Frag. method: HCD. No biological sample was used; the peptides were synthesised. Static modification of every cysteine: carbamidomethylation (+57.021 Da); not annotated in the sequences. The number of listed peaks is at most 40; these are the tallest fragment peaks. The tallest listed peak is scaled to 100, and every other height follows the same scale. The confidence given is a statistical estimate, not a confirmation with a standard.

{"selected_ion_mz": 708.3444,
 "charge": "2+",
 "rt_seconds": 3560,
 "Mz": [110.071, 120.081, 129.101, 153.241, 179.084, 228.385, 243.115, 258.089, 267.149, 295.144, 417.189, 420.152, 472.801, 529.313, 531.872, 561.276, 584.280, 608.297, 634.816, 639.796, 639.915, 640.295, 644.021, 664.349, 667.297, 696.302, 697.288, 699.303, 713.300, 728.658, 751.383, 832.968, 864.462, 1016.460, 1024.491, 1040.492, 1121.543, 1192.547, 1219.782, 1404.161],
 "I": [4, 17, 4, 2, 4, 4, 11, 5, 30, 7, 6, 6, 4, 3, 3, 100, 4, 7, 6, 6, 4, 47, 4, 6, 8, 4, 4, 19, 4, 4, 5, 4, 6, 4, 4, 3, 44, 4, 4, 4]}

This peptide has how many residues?
It contains 11 residues.

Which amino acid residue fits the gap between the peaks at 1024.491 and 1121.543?
The separation is 97.052, consistent with proline (P) at residue mass 97.053.

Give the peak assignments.
y9++	561.276
y9	1121.543
a2	267.149
imm. F	120.081
b2	295.144
y7	864.462
y5	664.349
y10++	634.816
y6	751.383
int. PC	258.089
y1-H2O	129.101
y8	1024.491

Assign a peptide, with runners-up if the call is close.
FFPCLSWMSLK (confidence 99%)